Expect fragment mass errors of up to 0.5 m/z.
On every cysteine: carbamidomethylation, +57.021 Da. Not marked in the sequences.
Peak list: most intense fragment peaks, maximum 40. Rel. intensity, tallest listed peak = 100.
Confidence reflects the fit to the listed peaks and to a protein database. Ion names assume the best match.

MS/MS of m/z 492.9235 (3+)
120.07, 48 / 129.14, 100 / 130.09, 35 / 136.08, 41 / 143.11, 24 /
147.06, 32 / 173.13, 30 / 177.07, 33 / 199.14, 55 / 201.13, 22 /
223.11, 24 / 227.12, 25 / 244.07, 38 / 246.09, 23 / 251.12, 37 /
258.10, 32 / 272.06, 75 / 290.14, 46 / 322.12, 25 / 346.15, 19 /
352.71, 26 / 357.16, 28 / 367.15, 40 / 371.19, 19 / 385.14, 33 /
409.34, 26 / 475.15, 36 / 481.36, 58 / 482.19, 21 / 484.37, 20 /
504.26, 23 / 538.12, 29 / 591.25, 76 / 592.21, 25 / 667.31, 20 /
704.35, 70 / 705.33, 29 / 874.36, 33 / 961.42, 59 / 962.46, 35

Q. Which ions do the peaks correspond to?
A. y1 = 147.06 | y3 = 367.15 | y4 = 504.26 | y5 = 591.25 | y6 = 704.35 | y6²⁺ = 352.71 | y7²⁺ = 409.34 | y8 = 874.36 | y9 = 961.42 | y9²⁺ = 481.36 | y10²⁺ = 538.12 | b2 = 290.14 | y1-H2O = 129.14 | b2-H2O = 272.06 | b3-H2O = 385.14 | b6-H2O²⁺ or b6-NH3²⁺ = 322.12 | imm. Y = 136.08 | y5 isotope = 592.21 | y6 isotope = 705.33 | y9 isotope = 962.46

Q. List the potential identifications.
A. ECILSGLLSHYGK (prob. 99%)

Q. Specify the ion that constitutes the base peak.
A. The ion at m/z 129.14 is y1-H2O, corresponding to the last residue (K), charge 1+ after loss of water.

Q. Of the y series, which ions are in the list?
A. y1, y3, y4, y5, y6, y7, y8, y9 and y10.